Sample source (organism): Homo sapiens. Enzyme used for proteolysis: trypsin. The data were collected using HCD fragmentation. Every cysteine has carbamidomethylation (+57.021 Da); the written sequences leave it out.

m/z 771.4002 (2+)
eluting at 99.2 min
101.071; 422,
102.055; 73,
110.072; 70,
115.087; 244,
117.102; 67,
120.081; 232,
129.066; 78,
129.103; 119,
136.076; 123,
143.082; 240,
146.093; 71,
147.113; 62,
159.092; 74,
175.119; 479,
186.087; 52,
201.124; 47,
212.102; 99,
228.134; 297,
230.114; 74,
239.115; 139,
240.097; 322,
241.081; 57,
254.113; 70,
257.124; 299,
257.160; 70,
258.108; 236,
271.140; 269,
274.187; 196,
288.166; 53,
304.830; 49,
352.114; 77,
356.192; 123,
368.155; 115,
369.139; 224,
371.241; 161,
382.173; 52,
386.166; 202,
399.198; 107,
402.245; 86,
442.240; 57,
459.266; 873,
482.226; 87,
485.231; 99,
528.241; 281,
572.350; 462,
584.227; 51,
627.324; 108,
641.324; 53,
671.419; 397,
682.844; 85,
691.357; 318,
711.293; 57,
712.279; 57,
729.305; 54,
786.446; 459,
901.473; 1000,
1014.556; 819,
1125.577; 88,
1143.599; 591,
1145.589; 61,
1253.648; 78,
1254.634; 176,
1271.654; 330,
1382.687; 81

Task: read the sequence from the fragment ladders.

The 2+ precursor ion, m/z 771.4002, has neutral mass 1540.786 Da.

The y series is read from the C-terminus and starts from water plus a proton (19.018):
y1 175.119: +156.101 = R
y2 274.187: +99.068 = V
y3 402.245: +128.058 = Q
y4 459.266: +57.021 = G
y5 572.350: +113.084 = L/I
y6 671.419: +99.069 = V
y7 786.446: +115.027 = D
y8 901.473: +115.027 = D
y9 1014.556: +113.083 = L/I
y10 1143.599: +129.043 = E
y11 1271.654: +128.055 = Q
Gap from the last y ion to MH+: 270.14 = a gap that fits N + R (order open)

In the b series, reading runs from the N-terminus and begins at a proton (1.007):
b(n) 143.082: +142.075 = a gap consistent with A + A
b(n) 271.140: +128.058 = Q
b(n) 399.198: +128.058 = Q
b(n) 528.241: +129.043 = E
b(n) 641.324: +113.083 = L/I

Combined: [142.075]QQELDDVLGQVR. These steps give only the mass of each gap. L = Leu or Ile.

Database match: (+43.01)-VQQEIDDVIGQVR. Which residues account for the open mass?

(+43.01)-V weighs 142.074, for the gap of 142.075.
The whole peptide comes to 1540.785 Da, against 1540.786 measured.

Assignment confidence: confident, 99%
Ion assignments: [(175.119, "y1"), (274.187, "y2"), (402.245, "y3"), (459.266, "y4"), (572.350, "y5"), (671.419, "y6"), (786.446, "y7"), (901.473, "y8"), (1014.556, "y9"), (1143.599, "y10"), (1271.654, "y11"), (143.082, "b1"), (271.140, "b2"), (399.198, "b3"), (528.241, "b4"), (641.324, "b5"), (257.160, "y2-NH3"), (442.240, "y4-NH3"), (1253.648, "y11-H2O"), (1254.634, "y11-NH3"), (627.324, "y11-H2O++"), (1382.687, "y12-NH3"), (691.357, "y12-H2O++"), (254.113, "b2-NH3"), (382.173, "b3-NH3"), (115.087, "a1"), (186.087, "int. GQ"), (228.134, "int. QV"), (230.114, "int. QE-CO"), (240.097, "int. QE-H2O"), (257.124, "int. QQ"), (258.108, "int. QE"), (368.155, "int. QQE-H2O"), (386.166, "int. QQE"), (101.071, "Q immonium"), (102.055, "E immonium")]